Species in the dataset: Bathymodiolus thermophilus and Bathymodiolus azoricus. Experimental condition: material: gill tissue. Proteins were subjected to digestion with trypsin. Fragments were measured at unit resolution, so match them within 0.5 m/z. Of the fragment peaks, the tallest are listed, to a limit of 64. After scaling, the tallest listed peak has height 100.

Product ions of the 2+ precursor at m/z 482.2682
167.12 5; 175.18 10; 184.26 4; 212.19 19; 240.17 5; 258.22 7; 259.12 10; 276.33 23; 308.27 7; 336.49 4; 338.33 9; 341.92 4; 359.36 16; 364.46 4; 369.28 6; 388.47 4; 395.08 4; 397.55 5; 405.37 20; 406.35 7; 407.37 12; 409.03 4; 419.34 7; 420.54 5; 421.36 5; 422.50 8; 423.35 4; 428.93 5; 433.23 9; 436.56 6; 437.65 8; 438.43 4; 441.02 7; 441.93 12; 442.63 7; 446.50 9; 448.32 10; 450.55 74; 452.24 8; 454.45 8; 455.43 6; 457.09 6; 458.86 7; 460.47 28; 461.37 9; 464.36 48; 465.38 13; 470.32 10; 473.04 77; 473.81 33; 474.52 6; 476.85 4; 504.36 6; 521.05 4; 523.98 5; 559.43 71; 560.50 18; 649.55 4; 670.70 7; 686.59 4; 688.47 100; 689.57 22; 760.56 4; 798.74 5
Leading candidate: M[Oxidation]KEVTALR (prob. 0.99)
Molecular formula: C40H74N12O13S | Theoretical neutral mass: 962.5219 Da | Precursor mass error: -0.1 ppm | Bond coverage: 5 of 7
Fragment ions: 175.18 is y_1; 258.22 is b_2-H2O; 259.12 is b_2-NH3; 276.33 is b_2; 359.36 is y_3; 405.37 is b_3; 406.35 is b_3 M+1; 460.47 is y_4; 461.37 is y_4 M+1; 473.04 is precursor-H2O²⁺; 504.36 is b_4; 559.43 is y_5; 560.50 is y_5 M+1; 688.47 is y_6; 689.57 is y_6 M+1